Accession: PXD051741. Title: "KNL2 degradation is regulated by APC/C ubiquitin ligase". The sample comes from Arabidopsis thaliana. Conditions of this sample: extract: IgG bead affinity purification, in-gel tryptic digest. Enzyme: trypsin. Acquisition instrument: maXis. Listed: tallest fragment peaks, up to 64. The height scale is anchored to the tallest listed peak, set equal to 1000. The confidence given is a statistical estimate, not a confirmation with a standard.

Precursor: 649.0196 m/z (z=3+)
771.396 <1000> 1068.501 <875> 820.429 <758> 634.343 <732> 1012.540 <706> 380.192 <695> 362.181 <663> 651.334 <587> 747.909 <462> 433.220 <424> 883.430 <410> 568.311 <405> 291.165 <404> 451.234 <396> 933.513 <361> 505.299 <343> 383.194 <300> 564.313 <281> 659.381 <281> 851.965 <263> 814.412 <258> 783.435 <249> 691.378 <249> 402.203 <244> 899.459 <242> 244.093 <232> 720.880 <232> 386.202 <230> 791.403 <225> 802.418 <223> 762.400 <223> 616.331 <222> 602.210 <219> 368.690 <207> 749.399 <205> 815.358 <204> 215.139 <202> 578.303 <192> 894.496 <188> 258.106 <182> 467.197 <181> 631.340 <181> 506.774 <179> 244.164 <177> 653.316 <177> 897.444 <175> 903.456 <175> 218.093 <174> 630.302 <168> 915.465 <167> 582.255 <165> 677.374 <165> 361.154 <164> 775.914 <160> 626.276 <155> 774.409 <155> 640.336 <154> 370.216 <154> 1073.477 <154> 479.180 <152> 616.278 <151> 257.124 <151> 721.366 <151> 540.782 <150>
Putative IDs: {"ELHALANALLQHETLSGK": "99%"}
Theoretical neutral mass: 1944.0429 Da
Mass error: -3.0 ppm
Bond coverage: 12 of 17
Measured neutral mass: 1944.037 Da
Explained peaks: a2 at 215.139, internal ANA at 257.124, y3 at 291.165, b3-H2O at 362.181, b3 at 380.192, y7++ at 386.202, b8-NH3++ at 402.203, b4-H2O at 433.220, b4 at 451.234, y5 at 505.299, y9++ at 506.774, b5 at 564.313, y16+++ at 568.311, y6-H2O at 616.331, y6 at 634.343, y13++ at 691.378, b13++ at 720.880, y14++ at 747.909, b7 at 749.399, b14-H2O++ at 762.400, y7 at 771.396, y15++ at 783.435, b8-H2O at 802.418, b8 at 820.429, y16++ at 851.965, y8 at 899.459, b9 at 933.513, y9 at 1012.540